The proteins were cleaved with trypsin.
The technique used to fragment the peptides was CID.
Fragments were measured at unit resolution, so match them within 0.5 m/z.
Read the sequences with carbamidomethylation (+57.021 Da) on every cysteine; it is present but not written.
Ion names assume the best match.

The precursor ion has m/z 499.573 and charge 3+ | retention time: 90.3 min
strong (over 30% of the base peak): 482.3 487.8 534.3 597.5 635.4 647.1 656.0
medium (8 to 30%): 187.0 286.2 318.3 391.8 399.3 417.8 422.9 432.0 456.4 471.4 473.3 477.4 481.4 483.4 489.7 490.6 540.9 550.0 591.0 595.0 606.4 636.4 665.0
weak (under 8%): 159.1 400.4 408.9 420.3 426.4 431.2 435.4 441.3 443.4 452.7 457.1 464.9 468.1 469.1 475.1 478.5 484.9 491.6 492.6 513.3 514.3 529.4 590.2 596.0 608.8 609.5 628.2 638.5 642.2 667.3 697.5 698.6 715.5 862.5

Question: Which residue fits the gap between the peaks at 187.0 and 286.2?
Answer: Taking the difference yields 99.2, in agreement with valine (V), residue mass 99.1.

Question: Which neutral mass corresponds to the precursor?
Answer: From (m/z − 1.00728) × 3 we get 1495.697 Da.

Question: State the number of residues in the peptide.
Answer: A total of 14 residues.

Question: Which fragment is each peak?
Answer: 647.1 -> y12-18^2+, 597.5 -> y11-18^2+, 482.3 -> b9^2+, 656.0 -> y12^2+, 635.4 -> y6, 534.3 -> y5, 540.9 -> y10-18^2+, 432.0 -> b8^2+, 550.0 -> y10^2+, 286.2 -> b3, 606.4 -> y11^2+, 473.3 -> b9-18^2+, 422.9 -> b8-18^2+, 399.3 -> b4, 187.0 -> b2, 318.3 -> y6^2+, 477.4 -> y4, 391.8 -> y7^2+, 636.4 -> y6 13C, 715.5 -> b7, 435.4 -> y8^2+, 514.3 -> b5, 159.1 -> a2, 420.3 -> y3, 862.5 -> b8, 400.4 -> b4 13C

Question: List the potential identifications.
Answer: GEVLDNSFTGGICK - confident, 99%

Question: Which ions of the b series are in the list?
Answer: b2, b3, b4, b5, b7, b8 and b9.